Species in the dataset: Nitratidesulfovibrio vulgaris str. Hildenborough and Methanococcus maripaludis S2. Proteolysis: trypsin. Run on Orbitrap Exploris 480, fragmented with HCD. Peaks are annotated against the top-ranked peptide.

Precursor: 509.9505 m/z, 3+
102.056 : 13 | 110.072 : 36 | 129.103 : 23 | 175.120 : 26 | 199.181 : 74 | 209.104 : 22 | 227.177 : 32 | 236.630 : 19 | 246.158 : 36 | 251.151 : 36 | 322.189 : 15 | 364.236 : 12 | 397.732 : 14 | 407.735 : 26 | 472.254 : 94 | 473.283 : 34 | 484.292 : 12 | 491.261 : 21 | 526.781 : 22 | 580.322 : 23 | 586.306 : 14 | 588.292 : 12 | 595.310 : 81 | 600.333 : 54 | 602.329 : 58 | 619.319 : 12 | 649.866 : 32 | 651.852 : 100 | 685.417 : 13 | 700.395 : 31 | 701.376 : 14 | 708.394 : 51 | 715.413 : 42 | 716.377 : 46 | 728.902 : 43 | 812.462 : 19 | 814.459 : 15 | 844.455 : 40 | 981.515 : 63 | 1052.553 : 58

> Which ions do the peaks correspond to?
472.254 → y4
600.333 → y10++
716.377 → y6
728.902 → y13++
246.158 → y2
649.866 → y11++
700.395 → y12++
175.120 → y1
236.630 → y4++
812.462 → b8
397.732 → b8-H2O++
102.056 → imm E
484.292 → int(VRVE)
619.319 → y5

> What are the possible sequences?
AGTVVRVEPFPEAR, probability 99%
Probable second peptide in the scan: LLLHAHEIENLAR (3+), giving b2 227.177, y4 473.283, y5 602.329, b6 685.417, y6 715.413, b7 814.459, y7 844.455, y8 981.515, y9 1052.553